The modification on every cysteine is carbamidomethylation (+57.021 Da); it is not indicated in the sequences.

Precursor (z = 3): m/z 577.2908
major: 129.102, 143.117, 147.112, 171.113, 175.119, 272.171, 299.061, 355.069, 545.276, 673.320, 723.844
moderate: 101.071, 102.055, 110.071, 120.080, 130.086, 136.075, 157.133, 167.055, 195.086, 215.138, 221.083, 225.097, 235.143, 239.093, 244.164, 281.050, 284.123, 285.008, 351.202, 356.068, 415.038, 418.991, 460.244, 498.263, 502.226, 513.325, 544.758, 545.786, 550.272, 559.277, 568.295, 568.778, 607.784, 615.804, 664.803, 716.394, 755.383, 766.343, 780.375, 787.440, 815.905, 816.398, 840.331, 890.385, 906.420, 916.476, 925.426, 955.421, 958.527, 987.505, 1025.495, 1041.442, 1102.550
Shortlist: {"VAITDQDAEASQTKPR": "90%"}
PTMs: none; Theoretical neutral mass: 1728.8642 Da; Share of listed intensity explained: 31%; Backbone bonds with an ion: 10 of 15; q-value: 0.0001; Observed mass: 1728.851 Da; Stretches of unproven order: D7-A8, A10-K14
Peak annotations: y1 at 175.12; y2 at 272.17; y7 at 787.44; y8 at 916.48; y10 at 1102.55; y11++ at 615.80; y12++ at 673.32; y13++ at 723.84; y15++ at 815.91; b2 at 171.11; y12-NH3++ at 664.80; b9-H2O at 925.43; a2 at 143.12; imm(Q) at 101.07; imm(E) at 102.06

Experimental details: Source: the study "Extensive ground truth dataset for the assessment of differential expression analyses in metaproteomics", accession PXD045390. Peptides were generated by digestion with trypsin. Acquired on Orbitrap Exploris 480 with HCD.